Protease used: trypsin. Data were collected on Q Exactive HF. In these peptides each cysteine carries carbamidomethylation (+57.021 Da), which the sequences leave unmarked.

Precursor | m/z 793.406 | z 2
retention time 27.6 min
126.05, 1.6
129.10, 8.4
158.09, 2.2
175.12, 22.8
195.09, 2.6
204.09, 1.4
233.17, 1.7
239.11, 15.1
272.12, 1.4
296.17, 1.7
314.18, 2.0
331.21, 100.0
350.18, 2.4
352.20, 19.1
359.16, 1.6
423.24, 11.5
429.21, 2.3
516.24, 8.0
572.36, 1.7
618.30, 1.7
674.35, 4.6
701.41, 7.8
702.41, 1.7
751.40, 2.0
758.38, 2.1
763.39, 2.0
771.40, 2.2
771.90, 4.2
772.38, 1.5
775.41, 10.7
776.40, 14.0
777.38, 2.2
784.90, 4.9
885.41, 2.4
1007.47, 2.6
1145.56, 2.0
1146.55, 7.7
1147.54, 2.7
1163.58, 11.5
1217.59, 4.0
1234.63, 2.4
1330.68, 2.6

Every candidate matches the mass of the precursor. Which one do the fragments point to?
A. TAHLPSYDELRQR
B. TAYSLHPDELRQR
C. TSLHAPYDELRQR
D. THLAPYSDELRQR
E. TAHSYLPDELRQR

Answer: D

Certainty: 0.99
What each peak is: 158.09 y1-NH3, 175.12 y1, 239.11 b2, 352.20 b3, 423.24 b4, 572.36 y4, 674.35 y11++, 784.90 p-NH3++, 885.41 b8, 1145.56 y9-H2O, 1146.55 y9-NH3, 1163.58 y9, 1217.59 y10-NH3, 1234.63 y10, 1330.68 y11-NH3